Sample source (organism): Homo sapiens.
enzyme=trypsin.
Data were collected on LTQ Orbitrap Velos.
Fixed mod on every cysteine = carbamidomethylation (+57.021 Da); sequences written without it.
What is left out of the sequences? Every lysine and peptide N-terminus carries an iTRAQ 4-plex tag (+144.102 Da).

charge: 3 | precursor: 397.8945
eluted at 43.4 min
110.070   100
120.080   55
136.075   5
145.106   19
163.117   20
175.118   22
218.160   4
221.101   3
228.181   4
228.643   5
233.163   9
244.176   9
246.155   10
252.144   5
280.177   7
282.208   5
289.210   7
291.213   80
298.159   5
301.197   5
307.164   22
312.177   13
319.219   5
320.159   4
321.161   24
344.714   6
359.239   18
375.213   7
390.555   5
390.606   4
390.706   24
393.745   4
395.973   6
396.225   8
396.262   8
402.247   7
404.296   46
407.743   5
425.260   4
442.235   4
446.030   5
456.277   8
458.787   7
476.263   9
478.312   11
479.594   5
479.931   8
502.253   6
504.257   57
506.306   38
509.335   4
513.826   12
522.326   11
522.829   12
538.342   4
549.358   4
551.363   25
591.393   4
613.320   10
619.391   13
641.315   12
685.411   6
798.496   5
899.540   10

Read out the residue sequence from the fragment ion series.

The precursor at m/z 397.8945, charge 3+, has a neutral mass of 1190.662 Da.

We read the y series from the C-terminus, starting from water plus a proton (19.018):
y1 291.213: +272.195 = K(+144.10)
y2 404.296: +113.083 = L/I
y3 551.363: +147.067 = F
Taking the last y ion from MH+ leaves 640.31 = a gap (residues unknown)

Starting from a proton (1.007), the b series reads from the N-terminus:
b1 244.176: +243.169 = V with the terminal +144.10
b2 375.213: +131.037 = M
b3 504.257: +129.044 = E
b4 641.315: +137.058 = H
Taking water and the last b ion from MH+ leaves 532.34 = a gap (residues unknown)

The peptide in the match is VMEHFIK, at 1190.673 Da by calculation. Note that the steps do not separate L from I.

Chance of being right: 90%
Matched peaks: imm(H) = 110.070, imm(F) = 120.080, b1 = 244.176, y1 = 291.213, b4^2+ = 321.161, y4^2+ = 344.714, b2 = 375.213, y2 = 404.296, b6-H2O^2+ = 442.235, a3 = 476.263, b3 = 504.257, y3 = 551.363, a4 = 613.320, b4 = 641.315